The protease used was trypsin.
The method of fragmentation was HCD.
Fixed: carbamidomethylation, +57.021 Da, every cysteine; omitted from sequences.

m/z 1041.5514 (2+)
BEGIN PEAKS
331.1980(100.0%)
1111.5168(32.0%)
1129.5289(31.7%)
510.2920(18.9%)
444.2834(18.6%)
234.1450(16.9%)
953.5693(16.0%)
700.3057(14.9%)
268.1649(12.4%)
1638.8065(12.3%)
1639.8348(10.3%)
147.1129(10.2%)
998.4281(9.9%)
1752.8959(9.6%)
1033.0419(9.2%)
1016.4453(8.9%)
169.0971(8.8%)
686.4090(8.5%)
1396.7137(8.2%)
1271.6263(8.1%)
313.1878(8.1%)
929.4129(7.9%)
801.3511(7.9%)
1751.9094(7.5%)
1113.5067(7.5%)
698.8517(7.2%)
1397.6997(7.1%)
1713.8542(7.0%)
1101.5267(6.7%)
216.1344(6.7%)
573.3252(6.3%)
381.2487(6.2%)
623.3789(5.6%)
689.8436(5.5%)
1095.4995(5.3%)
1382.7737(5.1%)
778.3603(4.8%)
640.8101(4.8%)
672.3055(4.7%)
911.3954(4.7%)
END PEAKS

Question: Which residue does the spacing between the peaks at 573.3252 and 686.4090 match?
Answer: They sit 113.0838 apart, and that matches leucine or isoleucine (L/I) (residue mass 113.0841).

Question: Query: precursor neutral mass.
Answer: By the relation M = (m/z − 1.00728) × 2, M is 2081.088 Da.

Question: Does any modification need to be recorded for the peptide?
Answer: The answer is no.

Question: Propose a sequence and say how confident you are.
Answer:
1. YAVDNHTQSIPAVLEIPSK 0.99

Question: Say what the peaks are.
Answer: 331.20 -> y3, 1111.52 -> b10-H2O, 1129.53 -> b10, 510.29 -> internal PAVLE, 444.28 -> y4, 234.15 -> y2, 953.57 -> y9, 700.31 -> b6, 268.16 -> internal PAV, 1638.81 -> b15, 147.11 -> y1, 998.43 -> b9-H2O, 1033.04 -> prec-NH3 2+, 1016.45 -> b9, 169.10 -> internal PA, 686.41 -> y6, 313.19 -> y3-H2O, 929.41 -> b8, 801.35 -> b7, 1751.91 -> b16, 698.85 -> b13 2+, 1101.53 -> a10, 216.13 -> y2-H2O, 573.33 -> y5, 381.25 -> internal IPAV, 623.38 -> internal PAVLEI, 689.84 -> b13-H2O 2+, 911.40 -> b8-H2O

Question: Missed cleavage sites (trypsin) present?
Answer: Zero.

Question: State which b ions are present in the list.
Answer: b6, b7, b8, b9, b10, b13, b15 and b16.

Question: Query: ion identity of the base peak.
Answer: m/z 331.1980 represents y3, namely the last 3 residues (PSK), charge 1+.